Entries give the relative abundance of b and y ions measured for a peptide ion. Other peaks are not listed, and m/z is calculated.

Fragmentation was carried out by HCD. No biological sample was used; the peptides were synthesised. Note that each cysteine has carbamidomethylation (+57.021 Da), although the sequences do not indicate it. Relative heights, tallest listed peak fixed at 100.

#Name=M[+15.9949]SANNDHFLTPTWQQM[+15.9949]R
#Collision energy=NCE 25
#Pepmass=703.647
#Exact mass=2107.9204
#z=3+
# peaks
175.119 (5) (y1+)
235.075 (19) (b2+)
289.639 (1) (y4++)
306.112 (9) (b3+)
322.154 (4) (y2+)
382.679 (7) (y5++)
393.645 (9) (b7++)
420.155 (2) (b4+)
450.213 (12) (y3+)
467.180 (24) (b8++)
481.729 (100) (y7++)
523.722 (17) (b9++)
532.253 (19) (y8++)
574.245 (24) (b10++)
578.271 (23) (y4+)
622.772 (2) (b11++)
649.225 (2) (b6+)
673.296 (4) (b12++)
730.859 (3) (y11++)
764.351 (26) (y5+)
766.335 (4) (b13++)
786.284 (5) (b7+)
845.394 (2) (y13++)
865.398 (15) (y6+)
902.415 (15) (y14++)
933.352 (6) (b8+)
937.934 (20) (y15++)
962.451 (76) (y7+)
981.450 (15) (y16++)
1046.436 (10) (b9+)
1063.499 (18) (y8+)
1147.484 (22) (b10+)
1176.583 (6) (y9+)
1323.651 (2) (y10+)
1345.584 (2) (b12+)

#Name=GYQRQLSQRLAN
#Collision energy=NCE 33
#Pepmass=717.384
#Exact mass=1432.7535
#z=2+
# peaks
559.297 (100) (b9++)
651.357 (100) (b11++)
688.374 (33) (y6+)
746.394 (33) (b6+)

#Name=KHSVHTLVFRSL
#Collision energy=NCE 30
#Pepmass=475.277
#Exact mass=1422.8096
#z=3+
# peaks
110.071 (31) (imm(H))
132.102 (35) (y1+)
219.134 (3) (y2+)
266.161 (11) (b2+)
295.164 (32) (b5++)
345.688 (29) (b6++)
375.235 (4) (y3+)
402.230 (14) (b7++)
451.764 (4) (b8++)
486.785 (19) (y8++)
522.303 (46) (y4+)
536.319 (4) (y9++)
579.835 (28) (y10++)
589.320 (12) (b5+)
621.372 (100) (y5+)
648.365 (99) (y11++)
690.368 (17) (b6+)
734.456 (57) (y6+)
835.504 (35) (y7+)
972.562 (10) (y8+)
1071.631 (7) (y9+)